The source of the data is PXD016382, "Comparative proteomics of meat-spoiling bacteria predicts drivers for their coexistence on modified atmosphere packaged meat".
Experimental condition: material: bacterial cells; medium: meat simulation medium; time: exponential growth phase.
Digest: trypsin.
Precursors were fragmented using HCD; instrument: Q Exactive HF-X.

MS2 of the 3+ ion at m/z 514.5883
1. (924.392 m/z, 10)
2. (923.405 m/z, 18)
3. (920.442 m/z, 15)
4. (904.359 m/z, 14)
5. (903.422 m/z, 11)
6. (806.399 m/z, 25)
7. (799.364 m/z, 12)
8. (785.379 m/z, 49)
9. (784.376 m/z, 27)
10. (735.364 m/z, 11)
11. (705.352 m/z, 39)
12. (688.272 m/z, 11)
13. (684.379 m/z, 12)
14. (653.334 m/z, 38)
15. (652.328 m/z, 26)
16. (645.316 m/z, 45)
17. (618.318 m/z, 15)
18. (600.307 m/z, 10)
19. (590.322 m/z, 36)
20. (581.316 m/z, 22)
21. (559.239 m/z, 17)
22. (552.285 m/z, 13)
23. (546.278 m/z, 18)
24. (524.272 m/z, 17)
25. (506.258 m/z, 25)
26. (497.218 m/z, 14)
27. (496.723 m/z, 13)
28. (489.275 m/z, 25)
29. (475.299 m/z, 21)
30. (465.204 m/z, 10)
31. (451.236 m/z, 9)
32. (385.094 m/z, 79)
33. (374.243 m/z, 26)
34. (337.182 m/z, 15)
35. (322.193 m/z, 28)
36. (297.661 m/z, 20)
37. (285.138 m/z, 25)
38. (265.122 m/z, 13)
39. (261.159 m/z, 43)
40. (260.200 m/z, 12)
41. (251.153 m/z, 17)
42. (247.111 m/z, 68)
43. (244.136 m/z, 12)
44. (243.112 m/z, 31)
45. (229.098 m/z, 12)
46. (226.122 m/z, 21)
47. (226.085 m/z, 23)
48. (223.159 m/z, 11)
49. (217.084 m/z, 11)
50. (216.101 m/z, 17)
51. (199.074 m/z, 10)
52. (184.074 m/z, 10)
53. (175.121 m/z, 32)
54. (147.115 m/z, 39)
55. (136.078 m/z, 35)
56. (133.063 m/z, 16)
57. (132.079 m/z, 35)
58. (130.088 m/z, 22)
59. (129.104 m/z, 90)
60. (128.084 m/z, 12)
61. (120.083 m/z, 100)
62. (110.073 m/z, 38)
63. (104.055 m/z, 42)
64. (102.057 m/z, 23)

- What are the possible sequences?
  1. MKNTFNTDDTNLK | 99%

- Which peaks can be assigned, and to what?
  m/z 147.115: y1
m/z 260.200: y2
m/z 374.243: y3
m/z 590.322: y5
m/z 705.352: y6
m/z 806.399: y7
m/z 920.442: y8
m/z 129.104: y1-H2O
m/z 130.088: y1-NH3
m/z 903.422: y8-NH3
m/z 104.055: imm M
m/z 120.083: imm F
Likely co-fragmented peptide: NQMTTFER (2+), giving y1 175.121, b2 243.112, y3 451.236, y4 552.285, y5 653.334, y6 784.376